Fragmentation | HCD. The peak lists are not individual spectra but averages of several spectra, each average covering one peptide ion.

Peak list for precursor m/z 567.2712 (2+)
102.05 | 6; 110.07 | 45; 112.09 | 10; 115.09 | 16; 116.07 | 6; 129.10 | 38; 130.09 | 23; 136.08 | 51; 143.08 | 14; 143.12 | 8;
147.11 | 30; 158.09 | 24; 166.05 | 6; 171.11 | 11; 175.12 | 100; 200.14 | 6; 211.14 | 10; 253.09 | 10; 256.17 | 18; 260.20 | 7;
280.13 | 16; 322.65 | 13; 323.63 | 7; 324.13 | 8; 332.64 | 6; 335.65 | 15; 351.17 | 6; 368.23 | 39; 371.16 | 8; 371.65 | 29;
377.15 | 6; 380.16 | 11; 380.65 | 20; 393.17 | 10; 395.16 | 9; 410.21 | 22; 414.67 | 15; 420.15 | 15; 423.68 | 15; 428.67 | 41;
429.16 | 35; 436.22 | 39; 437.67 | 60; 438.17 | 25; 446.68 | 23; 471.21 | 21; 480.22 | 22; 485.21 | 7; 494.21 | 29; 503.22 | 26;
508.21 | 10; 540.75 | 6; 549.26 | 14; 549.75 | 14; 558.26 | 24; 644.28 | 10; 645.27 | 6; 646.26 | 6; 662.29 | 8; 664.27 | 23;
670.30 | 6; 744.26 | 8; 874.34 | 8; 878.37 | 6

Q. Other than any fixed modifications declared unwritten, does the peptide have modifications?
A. Yes, the peptide is modified: a potassium ion in place of a proton on D7.

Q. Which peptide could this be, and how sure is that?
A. AALVDHDNIK with a potassium ion in place of a proton (+37.956 Da) (unlocalised)
Estimated probability: 99%

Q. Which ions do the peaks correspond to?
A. H immonium 110.07 | a2 115.09 | y1-H2O 129.10 | y1-NH3 130.09 | b2 143.08 | y1 147.11 | b3 256.17 | y2 260.20 | y5-H2O 2+ 323.63 | y5-NH3 2+ 324.13 | y5 2+ 332.64 | b7-H2O 2+ 371.65 | b7 2+ 380.65 | b8-H2O 2+ 428.67 | b8-NH3 2+ 429.16 | b8 2+ 437.67 | b8 2+ 13C 438.17 | b9-H2O 2+ 485.21 | b9 2+ 494.21 | parent-H2O 2+ 558.26 | y5-H2O 646.26 | y5 664.27 | b8 874.34 | y7 878.37

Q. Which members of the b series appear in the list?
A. b2, b3, b7, b8 and b9.

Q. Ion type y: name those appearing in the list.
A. y1, y2, y5 and y7.